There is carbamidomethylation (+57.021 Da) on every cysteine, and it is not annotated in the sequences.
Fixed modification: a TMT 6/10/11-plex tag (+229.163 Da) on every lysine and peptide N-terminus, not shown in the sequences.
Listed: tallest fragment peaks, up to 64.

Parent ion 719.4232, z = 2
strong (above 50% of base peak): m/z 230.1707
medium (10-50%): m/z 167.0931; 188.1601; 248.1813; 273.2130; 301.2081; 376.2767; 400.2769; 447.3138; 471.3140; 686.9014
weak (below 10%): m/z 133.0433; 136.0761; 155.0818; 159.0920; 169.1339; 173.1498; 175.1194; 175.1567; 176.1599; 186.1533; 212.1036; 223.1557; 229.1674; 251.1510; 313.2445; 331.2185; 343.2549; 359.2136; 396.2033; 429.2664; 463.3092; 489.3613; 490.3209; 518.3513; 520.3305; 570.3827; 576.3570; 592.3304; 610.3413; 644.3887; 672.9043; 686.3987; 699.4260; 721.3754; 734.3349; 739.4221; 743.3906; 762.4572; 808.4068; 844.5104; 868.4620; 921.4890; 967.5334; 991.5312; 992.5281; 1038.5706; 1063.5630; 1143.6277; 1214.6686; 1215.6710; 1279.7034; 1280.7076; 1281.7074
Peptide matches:
1) AVAVEYEAK (very strong, 99%)
Mods: only the fixed ones
Formula: C60[13C]8H110N12[15N]2O19
Precursor error: +2.6 ppm
Share of listed intensity explained: 48%
Bonds covered: 8 of 8
Taxon: Mus musculus
Neutral mass: 1436.832 Da
Cleavage: one end was not made by the enzyme
Peaks accounted for: 230.1707: tag ion, 376.2767: y1, 301.2081: b1, 447.3138: y2, 471.3140: b3, 273.2130: a1, 400.2769: b2, 699.4260: b5, 136.0761: imm Y, 570.3827: b4, 576.3570: y3, 868.4620: y5, 739.4221: y4, 991.5312: b7, 967.5334: y6, 1038.5706: y7

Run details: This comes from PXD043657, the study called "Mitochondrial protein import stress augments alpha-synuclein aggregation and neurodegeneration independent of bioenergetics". Source species: Mus musculus. The digest was prepared with trypsin. Spectra were acquired on Orbitrap Fusion Lumos.